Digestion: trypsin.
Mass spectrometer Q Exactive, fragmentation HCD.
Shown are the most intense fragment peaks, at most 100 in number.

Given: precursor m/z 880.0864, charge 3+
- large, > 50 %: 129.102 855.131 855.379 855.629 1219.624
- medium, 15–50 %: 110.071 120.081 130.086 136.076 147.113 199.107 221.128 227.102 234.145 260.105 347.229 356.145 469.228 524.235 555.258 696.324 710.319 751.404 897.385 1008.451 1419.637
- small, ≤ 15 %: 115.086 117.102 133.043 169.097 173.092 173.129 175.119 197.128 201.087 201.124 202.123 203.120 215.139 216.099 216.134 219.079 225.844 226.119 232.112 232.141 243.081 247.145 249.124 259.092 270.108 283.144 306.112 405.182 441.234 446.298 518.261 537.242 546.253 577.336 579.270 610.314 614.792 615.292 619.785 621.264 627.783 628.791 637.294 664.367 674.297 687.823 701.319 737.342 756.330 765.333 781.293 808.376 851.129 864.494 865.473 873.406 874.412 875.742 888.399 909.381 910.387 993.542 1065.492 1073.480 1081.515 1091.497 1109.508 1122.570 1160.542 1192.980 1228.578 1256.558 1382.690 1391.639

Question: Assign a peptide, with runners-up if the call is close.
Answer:
1. VC[Carbamidomethyl]YRGEDKTFYPEEISSMVLSK (confidence 0.99)

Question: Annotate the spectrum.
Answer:
y1	147.113
y2	234.145
y3	347.229
y4	446.298
y5	577.336
y6	664.367
y7	751.404
y8	864.494
y9	993.542
y10	1122.570
y11	1219.624
y11++	610.314
y12	1382.690
b2	260.105
b4	579.270
b6	765.333
b8	1008.451
b9	1109.508
b9++	555.258
b10	1256.558
b10++	628.791
b11	1419.637
b11++	710.319
y1-H2O	129.102
y1-NH3	130.086
y2-H2O	216.134
y4-NH3++	215.139
b9-H2O	1091.497
b9-H2O++	546.253
b10-H2O++	619.785
b11-H2O++	701.319
a2	232.112
a6	737.342
a9	1081.515
a10	1228.578
a11	1391.639
prec-NH3+++	874.412
internal-SSM	306.112
internal-PEE	356.145
internal-SSMV	405.182
internal-PEEI	469.228
immonium F	120.081
immonium C(cam)	133.043
immonium Y	136.076

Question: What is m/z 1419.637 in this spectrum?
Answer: That's b11 at m/z 1419.637, in other words the first 11 residues (VCYRGEDKTFY), charge 1+.